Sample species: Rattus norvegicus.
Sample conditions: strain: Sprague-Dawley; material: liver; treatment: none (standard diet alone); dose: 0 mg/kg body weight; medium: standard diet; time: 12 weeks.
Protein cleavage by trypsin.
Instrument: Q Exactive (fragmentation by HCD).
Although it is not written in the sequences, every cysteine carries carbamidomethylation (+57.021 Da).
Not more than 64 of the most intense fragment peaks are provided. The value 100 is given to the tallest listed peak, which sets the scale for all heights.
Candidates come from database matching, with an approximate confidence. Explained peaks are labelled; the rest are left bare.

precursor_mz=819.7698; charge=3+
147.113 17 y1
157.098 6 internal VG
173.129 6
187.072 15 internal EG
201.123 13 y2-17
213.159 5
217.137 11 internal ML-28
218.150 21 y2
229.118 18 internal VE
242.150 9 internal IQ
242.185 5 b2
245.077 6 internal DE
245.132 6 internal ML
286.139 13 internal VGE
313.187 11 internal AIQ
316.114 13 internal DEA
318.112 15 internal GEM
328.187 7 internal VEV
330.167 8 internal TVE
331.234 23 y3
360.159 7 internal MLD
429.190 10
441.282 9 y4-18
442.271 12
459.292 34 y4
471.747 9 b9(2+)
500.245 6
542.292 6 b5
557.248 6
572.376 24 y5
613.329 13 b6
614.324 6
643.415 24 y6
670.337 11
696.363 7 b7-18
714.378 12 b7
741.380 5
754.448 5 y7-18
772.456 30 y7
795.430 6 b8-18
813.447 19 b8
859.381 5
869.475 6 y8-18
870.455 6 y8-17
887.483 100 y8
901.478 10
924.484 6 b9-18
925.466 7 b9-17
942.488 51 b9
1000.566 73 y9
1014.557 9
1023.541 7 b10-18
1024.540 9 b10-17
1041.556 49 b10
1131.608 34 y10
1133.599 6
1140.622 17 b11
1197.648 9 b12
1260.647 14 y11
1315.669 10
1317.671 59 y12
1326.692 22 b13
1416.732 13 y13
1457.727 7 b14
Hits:
1. LKNEGATVEVVGEMLDEAIQLAK 99%
Monoisotopic mass: 2456.2832 Da; Precursor mass error: +1.8 ppm; Explained intensity: 89%; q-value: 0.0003; Protein match: L-serine dehydratase/L-threonine deaminase (Sds, P09367); Protein positions: 135-157; Taxon: Rattus norvegicus; Measured neutral mass: 2456.288 Da; Residues whose order the peaks leave open: L1-K2, N3-G5